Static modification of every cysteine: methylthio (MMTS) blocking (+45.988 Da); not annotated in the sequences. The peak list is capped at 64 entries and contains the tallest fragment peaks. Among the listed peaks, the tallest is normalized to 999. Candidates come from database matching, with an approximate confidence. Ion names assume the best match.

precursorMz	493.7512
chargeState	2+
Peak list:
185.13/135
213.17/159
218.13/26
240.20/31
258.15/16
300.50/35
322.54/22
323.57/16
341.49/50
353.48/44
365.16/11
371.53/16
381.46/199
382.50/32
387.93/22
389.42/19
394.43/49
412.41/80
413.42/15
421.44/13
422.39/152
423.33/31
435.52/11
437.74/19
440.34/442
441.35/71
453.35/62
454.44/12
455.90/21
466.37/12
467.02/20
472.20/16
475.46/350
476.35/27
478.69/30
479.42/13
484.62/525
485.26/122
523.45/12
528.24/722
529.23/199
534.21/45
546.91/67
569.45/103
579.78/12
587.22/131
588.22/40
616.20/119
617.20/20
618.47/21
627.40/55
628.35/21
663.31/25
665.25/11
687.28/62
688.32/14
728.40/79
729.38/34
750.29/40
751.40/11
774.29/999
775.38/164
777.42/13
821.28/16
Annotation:
  616.20 y4
  687.28 y5 +A
  774.29 y6 +S
  213.17 b2 +VI
  534.21 b5 +SAY
  185.13 a2
  484.62 p-H2O++
  617.20 y4 isotope
  688.32 y5 isotope
  775.38 y6 isotope
Rank 1: VISAYYDR
Certainty: 90%
Theoretical neutral mass: 985.4869 Da | Taxon: Bemisia tabaci | Precursor neutral mass: 985.488 Da | Residues the ladder does not order: V1-I2, Y6-R8

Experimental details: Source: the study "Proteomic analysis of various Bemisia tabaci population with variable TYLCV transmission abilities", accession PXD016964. Taxonomy: Bemisia tabaci. Peptides were produced with trypsin as the protease. What were the spectra measured on? LTQ Orbitrap Velos. Fragment masses are of low resolution, good to about 0.5 m/z.